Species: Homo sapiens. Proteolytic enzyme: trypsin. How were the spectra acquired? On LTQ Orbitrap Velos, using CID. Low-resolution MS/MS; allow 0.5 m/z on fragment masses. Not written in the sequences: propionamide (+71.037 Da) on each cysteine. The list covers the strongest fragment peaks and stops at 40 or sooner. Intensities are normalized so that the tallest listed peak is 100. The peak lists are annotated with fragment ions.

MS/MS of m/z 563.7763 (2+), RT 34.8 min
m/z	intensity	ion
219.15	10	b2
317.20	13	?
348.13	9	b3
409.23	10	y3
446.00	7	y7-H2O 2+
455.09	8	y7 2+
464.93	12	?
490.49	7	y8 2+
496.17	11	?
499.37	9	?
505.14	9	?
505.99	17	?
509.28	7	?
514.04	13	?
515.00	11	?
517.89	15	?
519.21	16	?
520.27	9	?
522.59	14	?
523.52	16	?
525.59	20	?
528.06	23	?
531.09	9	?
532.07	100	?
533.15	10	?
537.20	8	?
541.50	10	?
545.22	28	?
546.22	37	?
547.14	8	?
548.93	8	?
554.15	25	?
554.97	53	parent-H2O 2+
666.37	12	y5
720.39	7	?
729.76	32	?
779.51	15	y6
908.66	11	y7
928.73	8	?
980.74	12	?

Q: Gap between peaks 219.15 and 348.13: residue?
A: The interval measures 128.98 and matches glutamate (E), residue mass 129.04.

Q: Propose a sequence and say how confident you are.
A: M[Oxidation]AEIEKFDK
Probability correct: 0.99
Competing matches: none found

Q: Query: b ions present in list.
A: b2 and b3.